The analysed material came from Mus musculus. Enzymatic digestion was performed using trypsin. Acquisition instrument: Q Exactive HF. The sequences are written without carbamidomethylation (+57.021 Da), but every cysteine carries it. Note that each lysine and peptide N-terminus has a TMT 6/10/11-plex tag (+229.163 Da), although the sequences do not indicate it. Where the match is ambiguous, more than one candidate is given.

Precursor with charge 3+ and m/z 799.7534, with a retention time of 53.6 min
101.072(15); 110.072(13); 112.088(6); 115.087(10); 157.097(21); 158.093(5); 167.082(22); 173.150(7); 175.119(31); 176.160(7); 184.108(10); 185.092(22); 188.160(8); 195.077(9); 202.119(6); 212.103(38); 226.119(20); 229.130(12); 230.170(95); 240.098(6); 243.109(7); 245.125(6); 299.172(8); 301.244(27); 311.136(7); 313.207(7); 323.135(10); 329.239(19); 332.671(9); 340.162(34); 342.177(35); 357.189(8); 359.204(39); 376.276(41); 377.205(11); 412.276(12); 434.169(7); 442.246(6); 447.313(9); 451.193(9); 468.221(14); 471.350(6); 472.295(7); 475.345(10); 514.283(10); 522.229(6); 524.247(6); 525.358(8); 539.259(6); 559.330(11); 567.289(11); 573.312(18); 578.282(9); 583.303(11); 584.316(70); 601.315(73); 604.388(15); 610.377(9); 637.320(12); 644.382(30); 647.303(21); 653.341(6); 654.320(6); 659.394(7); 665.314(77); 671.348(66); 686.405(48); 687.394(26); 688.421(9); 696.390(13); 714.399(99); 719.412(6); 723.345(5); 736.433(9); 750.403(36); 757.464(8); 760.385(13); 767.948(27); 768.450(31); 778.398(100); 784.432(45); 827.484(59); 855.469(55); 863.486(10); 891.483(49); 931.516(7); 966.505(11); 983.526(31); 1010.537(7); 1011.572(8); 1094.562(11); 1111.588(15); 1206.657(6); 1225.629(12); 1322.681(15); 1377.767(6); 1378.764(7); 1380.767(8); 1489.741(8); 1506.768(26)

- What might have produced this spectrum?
  * M[Oxidation]SGGSLIPSPNQQALSPQPSR: confident, 99%

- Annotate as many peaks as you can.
  101.072 imm. Q; 112.088 imm. R-NH3; 158.093 y1-NH3; 175.119 y1; 230.170 cleaved tag; 245.125 y2-NH3; 340.162 internal PNQ; 342.177 y3-NH3; 359.204 y3; 377.205 b1; 468.221 internal PNQQ; 514.283 b4-CH4SO; 524.247 internal PSPNQ; 539.259 internal PNQQA; 567.289 y5-NH3; 578.282 b4; 584.316 y5; 601.315 b5-CH4SO; 637.320 a5; 647.303 b5-H2O; 653.341 y6-H2O; 654.320 y6-NH3; 665.314 b5; 671.348 y6; 714.399 b6-CH4SO; 750.403 a6; 760.385 b6-H2O; 778.398 b6; 784.432 y7; 827.484 b7-CH4SO; 855.469 y8; 863.486 a7; 891.483 b7; 966.505 y9-NH3; 983.526 y9; 1011.572 b9-CH4SO; 1094.562 y10-NH3; 1111.588 y10; 1225.629 y11; 1322.681 y12; 1489.741 y14-NH3; 1506.768 y14

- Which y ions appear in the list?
  y1, y3, y5, y6, y7, y8, y9, y10, y11, y12 and y14.